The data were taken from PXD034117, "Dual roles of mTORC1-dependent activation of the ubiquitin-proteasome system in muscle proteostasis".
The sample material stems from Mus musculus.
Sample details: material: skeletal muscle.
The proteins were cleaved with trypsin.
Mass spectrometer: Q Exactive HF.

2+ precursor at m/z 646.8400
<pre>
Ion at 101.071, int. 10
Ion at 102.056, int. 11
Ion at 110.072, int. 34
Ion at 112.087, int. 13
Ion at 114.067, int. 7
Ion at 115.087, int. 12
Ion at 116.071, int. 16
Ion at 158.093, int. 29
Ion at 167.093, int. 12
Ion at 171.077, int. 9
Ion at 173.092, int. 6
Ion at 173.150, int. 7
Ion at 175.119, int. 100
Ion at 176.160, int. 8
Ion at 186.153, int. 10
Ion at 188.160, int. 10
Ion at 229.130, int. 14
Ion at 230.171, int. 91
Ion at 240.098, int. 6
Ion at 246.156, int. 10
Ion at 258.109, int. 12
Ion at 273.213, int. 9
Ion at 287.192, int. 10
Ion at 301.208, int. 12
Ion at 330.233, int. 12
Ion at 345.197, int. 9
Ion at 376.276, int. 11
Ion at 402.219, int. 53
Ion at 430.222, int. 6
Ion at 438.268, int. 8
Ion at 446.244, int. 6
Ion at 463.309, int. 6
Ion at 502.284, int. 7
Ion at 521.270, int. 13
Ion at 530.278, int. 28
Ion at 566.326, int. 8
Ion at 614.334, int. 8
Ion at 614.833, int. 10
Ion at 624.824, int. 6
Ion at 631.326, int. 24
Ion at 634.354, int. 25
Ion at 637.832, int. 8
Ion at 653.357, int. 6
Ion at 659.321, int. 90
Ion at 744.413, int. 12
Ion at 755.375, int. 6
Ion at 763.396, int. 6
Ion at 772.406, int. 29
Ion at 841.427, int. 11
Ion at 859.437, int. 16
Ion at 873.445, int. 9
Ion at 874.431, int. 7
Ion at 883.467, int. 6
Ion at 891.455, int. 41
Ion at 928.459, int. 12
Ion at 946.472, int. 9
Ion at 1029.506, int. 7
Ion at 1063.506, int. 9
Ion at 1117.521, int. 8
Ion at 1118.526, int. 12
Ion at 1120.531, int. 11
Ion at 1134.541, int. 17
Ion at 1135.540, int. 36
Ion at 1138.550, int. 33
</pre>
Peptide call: [TMT6plex]-GDQELSSTAR
Match confidence: confident, 99%
Calculated monoisotopic mass: 1291.6571 Da
From protein: Titin (Ttn, A2ASS6)
Peaks accounted for:
imm(Q) 101.07
imm(E) 102.06
imm(R-17) 112.09
y1-17 158.09
internal-TA 173.09
y1 175.12
y2-17 229.13
cleaved tag 230.17
internal-QE-18 240.10
y2 246.16
internal-QE 258.11
b1 287.19
b2 402.22
a3 502.28
y5 521.27
b3 530.28
a4 631.33
y6 634.35
precursor-18^2 637.83
b4 659.32
a5 744.41
b5-17 755.38
y7 763.40
b5 772.41
b6-18 841.43
b6 859.44
y8-18 873.45
y8-17 874.43
y8 891.46
b7-18 928.46
b7 946.47
b8-18 1029.51